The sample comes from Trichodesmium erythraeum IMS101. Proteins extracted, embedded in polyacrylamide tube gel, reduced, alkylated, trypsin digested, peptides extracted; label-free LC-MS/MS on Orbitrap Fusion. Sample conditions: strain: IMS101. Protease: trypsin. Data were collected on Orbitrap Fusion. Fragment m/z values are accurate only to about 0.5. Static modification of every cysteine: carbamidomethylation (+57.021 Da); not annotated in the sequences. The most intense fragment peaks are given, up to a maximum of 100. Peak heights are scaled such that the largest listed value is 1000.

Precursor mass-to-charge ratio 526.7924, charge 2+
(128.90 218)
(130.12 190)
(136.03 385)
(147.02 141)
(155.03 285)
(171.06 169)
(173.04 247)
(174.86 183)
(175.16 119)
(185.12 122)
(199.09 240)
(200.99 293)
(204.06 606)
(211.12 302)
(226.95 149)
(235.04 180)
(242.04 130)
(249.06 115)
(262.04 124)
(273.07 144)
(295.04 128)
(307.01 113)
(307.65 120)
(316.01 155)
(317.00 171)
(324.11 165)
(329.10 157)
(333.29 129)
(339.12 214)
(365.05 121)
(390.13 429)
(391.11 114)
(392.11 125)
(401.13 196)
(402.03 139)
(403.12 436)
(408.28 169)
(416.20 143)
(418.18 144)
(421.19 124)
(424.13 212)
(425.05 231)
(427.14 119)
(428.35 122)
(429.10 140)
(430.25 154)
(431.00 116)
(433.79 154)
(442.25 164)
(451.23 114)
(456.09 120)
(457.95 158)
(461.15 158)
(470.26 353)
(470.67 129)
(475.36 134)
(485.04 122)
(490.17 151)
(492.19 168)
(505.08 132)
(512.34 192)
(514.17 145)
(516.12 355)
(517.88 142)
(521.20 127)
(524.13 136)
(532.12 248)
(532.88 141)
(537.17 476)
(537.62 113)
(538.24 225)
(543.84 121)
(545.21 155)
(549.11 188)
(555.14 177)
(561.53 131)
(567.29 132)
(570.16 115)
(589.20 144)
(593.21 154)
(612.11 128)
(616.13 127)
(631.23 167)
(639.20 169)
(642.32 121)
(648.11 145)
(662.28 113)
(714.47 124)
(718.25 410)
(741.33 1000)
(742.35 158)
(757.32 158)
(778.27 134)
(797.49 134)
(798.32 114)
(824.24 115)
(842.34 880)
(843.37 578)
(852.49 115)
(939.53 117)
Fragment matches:
147.02	y1
204.06	y2
390.13	y4
537.17	y5
741.33	y7
842.34	y8
470.26	y9^2
211.12	b2
516.12	b5
517.88	p-18^2
391.11	y4 13C
742.35	y7 13C
843.37	y8 13C
Putative peptide: LPTGFFSVGK
Probability correct: 99%
Modifications: none | Elemental formula: C51H77N11O13 | Monoisotopic mass: 1051.5702 Da | Precursor error: +0.0 ppm | Matched intensity: 28% | Source protein: PEP-utilising enzyme, mobile region (Tery_3593, Q10YK3) | Precursor neutral mass: 1051.570 Da | Residues whose order the peaks leave open: G4-F5, S7-V8